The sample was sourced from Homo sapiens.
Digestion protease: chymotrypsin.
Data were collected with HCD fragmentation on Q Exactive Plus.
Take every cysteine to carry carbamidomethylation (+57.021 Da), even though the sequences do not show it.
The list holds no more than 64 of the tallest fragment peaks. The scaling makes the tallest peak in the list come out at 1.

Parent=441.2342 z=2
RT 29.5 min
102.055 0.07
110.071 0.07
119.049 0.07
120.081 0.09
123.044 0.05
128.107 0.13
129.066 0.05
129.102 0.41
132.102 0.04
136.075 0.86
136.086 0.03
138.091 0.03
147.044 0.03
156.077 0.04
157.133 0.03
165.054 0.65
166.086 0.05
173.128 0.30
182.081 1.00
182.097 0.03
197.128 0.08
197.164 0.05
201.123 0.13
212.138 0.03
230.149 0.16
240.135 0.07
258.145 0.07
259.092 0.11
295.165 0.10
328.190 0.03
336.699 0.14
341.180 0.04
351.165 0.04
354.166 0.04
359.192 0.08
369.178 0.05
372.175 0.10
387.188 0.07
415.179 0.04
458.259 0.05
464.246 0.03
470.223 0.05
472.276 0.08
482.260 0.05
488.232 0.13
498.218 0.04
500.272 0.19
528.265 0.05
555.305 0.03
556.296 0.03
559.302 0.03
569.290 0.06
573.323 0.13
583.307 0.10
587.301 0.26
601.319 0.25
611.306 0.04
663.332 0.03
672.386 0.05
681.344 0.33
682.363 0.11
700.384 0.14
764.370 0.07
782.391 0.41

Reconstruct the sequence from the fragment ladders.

From precursor m/z 441.2342 and charge 2+, the neutral mass comes to 880.454 Da.

The y series is read from the C-terminus and starts from water plus a proton (19.018):
y1 182.081: +163.063 = Y
y2 295.165: +113.084 = L/I
y? 681.344: +386.179 = unidentified residues
y? 782.391: +101.047 = T
Step from the last y ion to MH+: 99.07 = V

b series, N-terminal end first, starting from the mass of a proton (1.007):
b2 201.123: +200.116 = a mass that would fit L/I + S, or T + V
b4 458.259: +257.136 = a mass that would fit A + W, or E + K, or R + T
b5 587.301: +129.042 = E
b6 700.384: +113.083 = L/I
The whole peptide (MH+ - H2O) lies 163.07 above the last b ion, matching Y

Reading, N- to C-terminus: VT[gap 257.136]ELY (unresolved stretches are given as masses). Read L as L or I.

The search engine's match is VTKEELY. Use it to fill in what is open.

Gap 257.136 -> KE (257.138)
The peptide's calculated mass is 880.454 Da.

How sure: 98%
Ions assigned: y(1) +Y at 182.081; y(2) +L at 295.165; y(5) +KEE at 681.344; y(6) +T at 782.391; b(2) +VT at 201.123; b(4) +KE at 458.259; b(5) +E at 587.301; b(6) +L at 700.384; y(5)-18 at 663.332; b(5)-18 at 569.290; a(2) at 173.128; a(6) at 672.386; internal-TK-18 at 212.138; internal-TK at 230.149; internal-KE-18 at 240.135; internal-KE at 258.145; internal-EE at 259.092; internal-TKE-18 at 341.180; internal-EEL-18 at 354.166; internal-TKE at 359.192; internal-KEE-18 at 369.178; internal-EEL at 372.175; internal-KEE at 387.188; internal-TKEE at 488.232; internal-KEEL at 500.272; E immonium at 102.055; Y immonium at 136.075